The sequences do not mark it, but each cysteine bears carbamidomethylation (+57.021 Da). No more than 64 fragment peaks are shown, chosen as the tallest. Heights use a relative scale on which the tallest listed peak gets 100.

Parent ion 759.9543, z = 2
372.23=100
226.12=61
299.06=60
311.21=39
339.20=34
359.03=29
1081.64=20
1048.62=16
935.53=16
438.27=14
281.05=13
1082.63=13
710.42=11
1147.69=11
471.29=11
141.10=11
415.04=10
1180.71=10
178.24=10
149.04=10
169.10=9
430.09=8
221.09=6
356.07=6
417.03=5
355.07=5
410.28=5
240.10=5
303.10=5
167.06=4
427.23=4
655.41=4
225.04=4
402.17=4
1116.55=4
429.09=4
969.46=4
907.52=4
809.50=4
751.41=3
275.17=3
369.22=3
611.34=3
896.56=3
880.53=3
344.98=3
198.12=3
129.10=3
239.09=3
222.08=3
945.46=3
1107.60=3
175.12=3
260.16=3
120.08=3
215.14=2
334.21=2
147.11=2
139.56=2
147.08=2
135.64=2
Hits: {"PAGLVGQQLALVPQK": "very strong, 99%"}
Modified residues: none; Theoretical neutral mass: 1517.8930 Da; Intensity explained: 58%; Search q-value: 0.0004; Observed mass: 1517.894 Da
Peak identities:
y1-H2O: 129.10
a2: 141.10
y1: 147.11
b2: 169.10
a3: 198.12
b3: 226.12
y2: 275.17
a4: 311.21
b4: 339.20
y3: 372.23
a5: 410.28
b5: 438.27
y4: 471.29
y6: 655.41
b8: 751.41
y8: 896.56
b10: 935.53
b11: 1048.62
y10: 1081.64
b12: 1147.69
y11: 1180.71

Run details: The study covers Spodoptera frugiperda and Trichoplusia ni. Recorded for this sample: strain: High Five; material: cells; extract: tryptic peptides, high pH reversed-phase prefractionated; method: MaxQuant Andromeda peak list, HCD FTMS. Enzyme: trypsin. Processing: isotope clusters collapsed and converted to charge 1; other peaks left as measured.